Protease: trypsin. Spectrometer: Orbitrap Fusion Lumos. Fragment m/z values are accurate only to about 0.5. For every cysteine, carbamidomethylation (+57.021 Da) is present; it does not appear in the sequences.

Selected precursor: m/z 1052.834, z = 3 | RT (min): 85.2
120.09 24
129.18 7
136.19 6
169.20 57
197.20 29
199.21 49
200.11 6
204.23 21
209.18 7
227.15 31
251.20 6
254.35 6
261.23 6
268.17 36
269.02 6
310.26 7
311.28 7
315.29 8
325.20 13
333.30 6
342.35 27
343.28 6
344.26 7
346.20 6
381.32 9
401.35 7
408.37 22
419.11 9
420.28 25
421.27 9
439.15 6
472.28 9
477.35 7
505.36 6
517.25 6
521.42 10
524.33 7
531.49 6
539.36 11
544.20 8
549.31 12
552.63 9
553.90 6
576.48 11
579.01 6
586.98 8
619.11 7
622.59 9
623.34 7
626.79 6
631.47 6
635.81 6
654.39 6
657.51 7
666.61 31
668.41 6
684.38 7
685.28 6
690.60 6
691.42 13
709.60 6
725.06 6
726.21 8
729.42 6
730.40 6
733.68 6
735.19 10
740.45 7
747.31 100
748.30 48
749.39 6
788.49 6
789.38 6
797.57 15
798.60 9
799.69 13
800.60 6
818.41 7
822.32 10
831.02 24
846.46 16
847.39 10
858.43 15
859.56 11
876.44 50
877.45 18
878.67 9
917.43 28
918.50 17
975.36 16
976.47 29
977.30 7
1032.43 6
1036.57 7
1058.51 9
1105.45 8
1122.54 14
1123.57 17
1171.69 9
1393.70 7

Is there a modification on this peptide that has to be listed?
Yes, report oxidation on M11 and oxidation on M20.

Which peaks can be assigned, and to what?
120.09 (immonium F) | 129.18 (y1-H2O) | 136.19 (immonium Y) | 199.21 (a2) | 204.23 (y2) | 209.18 (b2-H2O) | 227.15 (b2) | 315.29 (y3-H2O) | 333.30 (y3) | 342.35 (b3) | 420.28 (y4) | 421.27 (y4 isotope) | 505.36 (b4) | 549.31 (y5) | 691.42 (b6-H2O) | 729.42 (y7-H2O) | 747.31 (y7) | 748.30 (y7 isotope) | 797.57 (b14^2+) | 831.02 (y16^2+) | 846.46 (b7) | 847.39 (b7 isotope) | 858.43 (y8-H2O) | 876.44 (y8) | 877.45 (y8 isotope) | 917.43 (b8) | 918.50 (b8 isotope) | 975.36 (y9) | 1122.54 (y10) | 1393.70 (y13)

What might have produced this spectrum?
LIDYGFHAPTM[Oxidation]SFPVAGTLM[Oxidation]VEPTESEGK (confidence 99%)

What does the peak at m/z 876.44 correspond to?
Assignment for m/z 876.44: y8, i.e. the last 8 residues (EPTESEGK), charge 1+.

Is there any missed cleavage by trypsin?
None present.

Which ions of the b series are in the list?
b2, b3, b4, b7, b8 and b14.

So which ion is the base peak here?
mz=747.31; ion=y7; description=the last 7 residues (PTESEGK), charge 1+